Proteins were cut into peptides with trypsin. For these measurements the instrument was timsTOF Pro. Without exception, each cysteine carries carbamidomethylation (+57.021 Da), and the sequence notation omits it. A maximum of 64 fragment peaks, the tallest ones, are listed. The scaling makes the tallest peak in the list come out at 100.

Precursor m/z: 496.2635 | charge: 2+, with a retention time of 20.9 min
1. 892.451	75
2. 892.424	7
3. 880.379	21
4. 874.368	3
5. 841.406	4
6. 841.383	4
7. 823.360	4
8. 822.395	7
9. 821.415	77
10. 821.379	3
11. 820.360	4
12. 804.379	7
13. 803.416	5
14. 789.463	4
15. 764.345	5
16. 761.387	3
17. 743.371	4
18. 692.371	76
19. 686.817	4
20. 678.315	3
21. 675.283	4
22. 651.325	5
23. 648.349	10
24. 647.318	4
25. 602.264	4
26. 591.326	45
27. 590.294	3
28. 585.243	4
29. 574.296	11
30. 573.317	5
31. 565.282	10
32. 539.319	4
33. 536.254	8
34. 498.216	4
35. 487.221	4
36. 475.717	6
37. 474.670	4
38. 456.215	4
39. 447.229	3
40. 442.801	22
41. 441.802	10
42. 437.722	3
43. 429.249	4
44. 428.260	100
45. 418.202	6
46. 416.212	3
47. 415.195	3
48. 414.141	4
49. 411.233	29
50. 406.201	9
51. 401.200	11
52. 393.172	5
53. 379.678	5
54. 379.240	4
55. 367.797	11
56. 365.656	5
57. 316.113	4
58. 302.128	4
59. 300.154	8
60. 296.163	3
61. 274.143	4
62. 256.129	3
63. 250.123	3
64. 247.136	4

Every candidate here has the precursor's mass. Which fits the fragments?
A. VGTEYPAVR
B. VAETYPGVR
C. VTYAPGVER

Answer: B (VAETYPGVR). b and y ions matched: 1 for A, 8 for B and 1 for C.

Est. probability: 99%
Explained peaks:
y5^2 296.163
b3 300.154
b4 401.200
y4-NH3 411.233
y4 428.260
y8-H2O^2 437.722
y5-NH3 574.296
y5 591.326
y6 692.371
y7-NH3 804.379
y7 821.415
y8 892.451